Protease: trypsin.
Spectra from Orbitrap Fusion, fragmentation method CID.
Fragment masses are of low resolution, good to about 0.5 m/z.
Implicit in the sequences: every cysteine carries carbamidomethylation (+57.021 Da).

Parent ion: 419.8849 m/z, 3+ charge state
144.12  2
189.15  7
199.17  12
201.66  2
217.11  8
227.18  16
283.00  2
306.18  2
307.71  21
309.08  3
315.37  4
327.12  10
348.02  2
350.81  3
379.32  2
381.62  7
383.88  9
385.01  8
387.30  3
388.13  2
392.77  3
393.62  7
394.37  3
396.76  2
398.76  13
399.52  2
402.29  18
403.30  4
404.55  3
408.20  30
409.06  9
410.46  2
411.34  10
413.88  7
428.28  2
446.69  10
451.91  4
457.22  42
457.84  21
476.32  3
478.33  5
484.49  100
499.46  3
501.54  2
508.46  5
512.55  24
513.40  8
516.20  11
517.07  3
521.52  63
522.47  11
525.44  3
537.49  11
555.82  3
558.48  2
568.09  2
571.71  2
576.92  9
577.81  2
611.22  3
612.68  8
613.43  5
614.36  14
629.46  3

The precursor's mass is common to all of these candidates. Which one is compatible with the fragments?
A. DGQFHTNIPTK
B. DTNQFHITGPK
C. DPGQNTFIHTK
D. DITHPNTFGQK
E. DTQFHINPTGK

E - DTQFHINPTGK.

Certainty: 99%
Fragment ions: 189.15 = a2, 199.17 = b2-H2O, 217.11 = b2, 327.12 = b3-H2O, 383.88 = y7(2+), 402.29 = y4, 403.30 = y4 iso1, 457.22 = y8(2+), 516.20 = y5, 517.07 = y5 iso1, 521.52 = y9(2+)